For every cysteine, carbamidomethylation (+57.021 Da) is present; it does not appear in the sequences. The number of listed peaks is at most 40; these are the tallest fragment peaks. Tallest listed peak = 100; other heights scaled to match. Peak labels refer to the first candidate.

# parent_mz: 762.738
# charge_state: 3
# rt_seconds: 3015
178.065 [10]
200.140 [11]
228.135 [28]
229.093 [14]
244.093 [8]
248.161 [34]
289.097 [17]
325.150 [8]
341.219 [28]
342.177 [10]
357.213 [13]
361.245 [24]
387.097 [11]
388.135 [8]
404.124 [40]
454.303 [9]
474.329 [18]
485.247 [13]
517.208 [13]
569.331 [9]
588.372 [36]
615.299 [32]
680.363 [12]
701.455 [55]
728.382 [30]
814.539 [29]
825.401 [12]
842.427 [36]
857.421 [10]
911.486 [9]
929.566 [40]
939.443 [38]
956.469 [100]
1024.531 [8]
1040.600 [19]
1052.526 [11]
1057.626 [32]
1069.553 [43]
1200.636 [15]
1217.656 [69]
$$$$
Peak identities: 248.161 -> y2, 361.245 -> y3, 474.329 -> y4, 588.372 -> y5, 701.455 -> y6, 814.539 -> y7, 929.566 -> y8, 1057.626 -> y9, 1217.656 -> y10, 357.213 -> b3, 615.299 -> b5, 728.382 -> b6, 842.427 -> b7, 956.469 -> b8, 1069.553 -> b9, 1040.600 -> y9-17, 1200.636 -> y10-17, 825.401 -> b7-17, 939.443 -> b8-17, 1052.526 -> b9-17, 200.140 -> internal-LN-28, 228.135 -> internal-LN, 229.093 -> internal-NN, 244.093 -> internal-QD, 289.097 -> internal-CQ, 341.219 -> internal-ILN, 342.177 -> internal-LNN, 388.135 -> internal-EEE, 404.124 -> internal-CQD, 454.303 -> internal-ILNL, 517.208 -> internal-ICQD
Peptide call: KVEEELNNICQDILNLLTK
Est. probability: 0.99
Modified residues: only the fixed ones; Elemental formula: C98H168N26O34S; Calculated mass: 2285.1937 Da; Matched intensity: 91%; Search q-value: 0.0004; Organism: Plasmodium falciparum; Neutral mass: 2285.192 Da

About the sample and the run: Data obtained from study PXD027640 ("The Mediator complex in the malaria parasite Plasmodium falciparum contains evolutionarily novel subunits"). Sample organism: Plasmodium falciparum 3D7. Co-immunoprecipitation of HA-tagged PfMed31 from P. falciparum 3D7 parasites; bound proteins analysed by LC-MS/MS on a Q Exactive. Sample conditions: strain: 3D7; genotype: PfMed31 HA-tagged; treatment: bait: PfMed31-HA. Digestion: trypsin. The spectra were recorded on Q Exactive.